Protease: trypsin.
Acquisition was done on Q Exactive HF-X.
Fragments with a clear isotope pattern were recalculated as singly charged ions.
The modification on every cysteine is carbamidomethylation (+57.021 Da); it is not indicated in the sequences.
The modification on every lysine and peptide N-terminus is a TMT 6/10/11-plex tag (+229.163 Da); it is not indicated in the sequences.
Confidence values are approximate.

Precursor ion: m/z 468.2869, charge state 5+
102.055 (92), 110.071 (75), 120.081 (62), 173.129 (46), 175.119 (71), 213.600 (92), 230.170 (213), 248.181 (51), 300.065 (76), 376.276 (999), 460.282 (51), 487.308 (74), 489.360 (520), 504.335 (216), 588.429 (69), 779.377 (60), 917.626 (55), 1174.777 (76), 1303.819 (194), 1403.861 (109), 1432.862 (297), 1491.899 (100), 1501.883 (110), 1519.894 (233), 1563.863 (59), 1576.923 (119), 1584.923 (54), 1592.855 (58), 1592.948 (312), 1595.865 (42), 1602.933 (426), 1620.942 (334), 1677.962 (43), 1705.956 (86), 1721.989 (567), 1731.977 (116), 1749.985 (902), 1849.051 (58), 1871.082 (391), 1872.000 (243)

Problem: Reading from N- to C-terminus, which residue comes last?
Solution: K, lysine.

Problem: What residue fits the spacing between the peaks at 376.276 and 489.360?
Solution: The distance between the peaks is 113.084, which fits the residue mass of leucine or isoleucine (L/I), 113.084.

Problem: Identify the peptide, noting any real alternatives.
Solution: KTEKEESTEVLK (prob. 99%)

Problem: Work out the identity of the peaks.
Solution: y1 376.276; b9 1749.985; a9 1721.989; y2 489.360; b8-H2O 1602.933; b8 1620.942; a8 1592.948; b6 1432.862; b7 1519.894; tag ion 230.170; b5 1303.819; b9-H2O 1731.977; b7-H2O 1501.883; a7 1491.899; E immonium 102.055; b4 1174.777; EK internal 487.308; y3 588.429; b10 1849.051